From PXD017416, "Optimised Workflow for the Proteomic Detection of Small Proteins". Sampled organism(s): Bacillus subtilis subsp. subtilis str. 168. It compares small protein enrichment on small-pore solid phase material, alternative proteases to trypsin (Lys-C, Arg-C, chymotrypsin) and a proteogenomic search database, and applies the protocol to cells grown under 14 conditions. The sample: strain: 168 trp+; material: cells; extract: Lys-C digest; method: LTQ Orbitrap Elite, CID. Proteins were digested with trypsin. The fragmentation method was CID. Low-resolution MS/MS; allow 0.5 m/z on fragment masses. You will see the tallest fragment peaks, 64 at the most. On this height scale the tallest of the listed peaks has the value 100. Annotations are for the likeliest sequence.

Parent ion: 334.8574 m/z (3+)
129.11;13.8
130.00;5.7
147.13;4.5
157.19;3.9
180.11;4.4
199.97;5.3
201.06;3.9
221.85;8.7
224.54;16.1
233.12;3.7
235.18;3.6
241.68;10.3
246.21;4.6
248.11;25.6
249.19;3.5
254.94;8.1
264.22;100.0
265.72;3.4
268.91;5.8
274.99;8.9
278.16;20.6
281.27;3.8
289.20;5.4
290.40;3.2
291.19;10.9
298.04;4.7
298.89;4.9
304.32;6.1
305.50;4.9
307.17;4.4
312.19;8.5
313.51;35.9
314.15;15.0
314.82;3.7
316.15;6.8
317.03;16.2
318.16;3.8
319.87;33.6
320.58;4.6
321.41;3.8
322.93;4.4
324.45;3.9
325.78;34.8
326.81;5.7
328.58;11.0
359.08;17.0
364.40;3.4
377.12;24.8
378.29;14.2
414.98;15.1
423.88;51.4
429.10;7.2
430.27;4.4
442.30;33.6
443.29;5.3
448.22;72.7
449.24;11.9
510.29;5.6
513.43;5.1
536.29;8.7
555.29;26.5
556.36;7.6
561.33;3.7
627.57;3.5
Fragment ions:
* 147.13 = y1
* 248.11 = y2
* 377.12 = y3
* 448.22 = y4
* 224.54 = y4++
* 561.33 = y5
* 281.27 = y5++
* 423.88 = y7++
* 442.30 = b3
* 221.85 = b3++
* 555.29 = b4
* 278.16 = b4++
* 313.51 = b5++
* 129.11 = a1 or y1-H2O
* 443.29 = b3 iso1
* 449.24 = y4 iso1
* 556.36 = b4 iso1
Call: (cam)-VREIAETK
Estimated confidence: moderate
Could also be: none
Neutral mass: 1001.550 Da